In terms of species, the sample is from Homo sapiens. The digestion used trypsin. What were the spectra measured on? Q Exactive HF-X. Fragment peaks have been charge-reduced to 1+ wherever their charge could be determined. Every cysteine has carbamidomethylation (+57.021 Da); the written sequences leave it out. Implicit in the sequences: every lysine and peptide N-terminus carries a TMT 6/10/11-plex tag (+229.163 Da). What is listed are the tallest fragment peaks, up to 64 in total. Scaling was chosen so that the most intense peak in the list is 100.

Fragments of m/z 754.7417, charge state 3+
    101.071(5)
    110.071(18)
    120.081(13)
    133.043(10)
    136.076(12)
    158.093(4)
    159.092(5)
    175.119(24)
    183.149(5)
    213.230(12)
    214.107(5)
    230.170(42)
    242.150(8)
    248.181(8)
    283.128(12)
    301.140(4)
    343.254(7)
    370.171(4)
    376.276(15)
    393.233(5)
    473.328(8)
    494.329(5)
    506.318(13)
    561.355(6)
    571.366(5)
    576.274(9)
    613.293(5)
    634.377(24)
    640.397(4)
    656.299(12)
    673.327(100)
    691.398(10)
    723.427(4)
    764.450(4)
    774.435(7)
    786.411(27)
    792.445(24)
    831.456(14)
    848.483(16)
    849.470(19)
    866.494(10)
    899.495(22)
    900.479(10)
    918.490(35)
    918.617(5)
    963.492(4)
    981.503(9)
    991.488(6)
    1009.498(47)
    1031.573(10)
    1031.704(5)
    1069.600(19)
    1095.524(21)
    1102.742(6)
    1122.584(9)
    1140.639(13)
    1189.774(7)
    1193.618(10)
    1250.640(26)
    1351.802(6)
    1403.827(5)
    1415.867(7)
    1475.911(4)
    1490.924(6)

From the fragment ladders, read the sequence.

For the precursor at m/z 754.7417 in charge state 3+, the neutral mass is 2261.203 Da.

In the y series, reading runs from the C-terminus and begins at water plus a proton (19.018):
y1 175.119: +156.101 = R
y(n) 576.274: +401.155 = residues left unassigned
y(n) 673.327: +97.053 = P
y(n) 786.411: +113.084 = L/I
y(n) 899.495: +113.084 = L/I
y(n) 1069.600: +170.105 = a mass that would fit A + V, or G + L/I
y(n) 1140.639: +71.039 = A
What is left from the last y ion to MH+: 1121.57 = residues left unassigned

The b-ion series, read from the N-terminus, with a start of 1.007 (one proton):
b1 393.233: +392.226 = Y with the terminal +229.16
b2 506.318: +113.085 = L/I
b3 634.377: +128.059 = Q
b4 691.398: +57.021 = G
b5 792.445: +101.047 = T
b6 849.470: +57.025 = G
b7 1009.498: +160.028 = C(+57.02)
b8 1122.584: +113.086 = L/I
b9 1193.618: +71.034 = A
b10 1250.640: +57.022 = G

The complement of y 899.495 lies 113.08 from b 1250.640: L/I

Reading, N- to C-terminus: YLQGTGCLAGLLLP(401.155 Da)R (unresolved stretches are given as masses). Leu and Ile weigh the same, so both are written L.

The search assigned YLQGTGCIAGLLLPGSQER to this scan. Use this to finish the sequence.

GSQE weighs 401.155, for the gap of 401.155.
Its calculated mass is 2261.204 Da, and the precursor gives 2261.203.

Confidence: 99%
Annotated peaks: 101.07 is imm Q; 133.04 is imm C(cam); 136.08 is imm Y; 158.09 is y1-NH3; 175.12 is y1; 230.17 is tag ion; 242.15 is internal LQ; 370.17 is internal PGSQ; 393.23 is b1; 506.32 is b2; 576.27 is y5; 634.38 is b3; 656.30 is y6-NH3; 673.33 is y6; 691.40 is b4; 764.45 is a5; 774.44 is b5-H2O; 786.41 is y7; 792.45 is b5; 831.46 is b6-H2O; 849.47 is b6; 899.50 is y8; 981.50 is a7; 991.49 is b7-H2O; 1009.50 is b7; 1069.60 is y10; 1122.58 is b8; 1140.64 is y11; 1193.62 is b9; 1250.64 is b10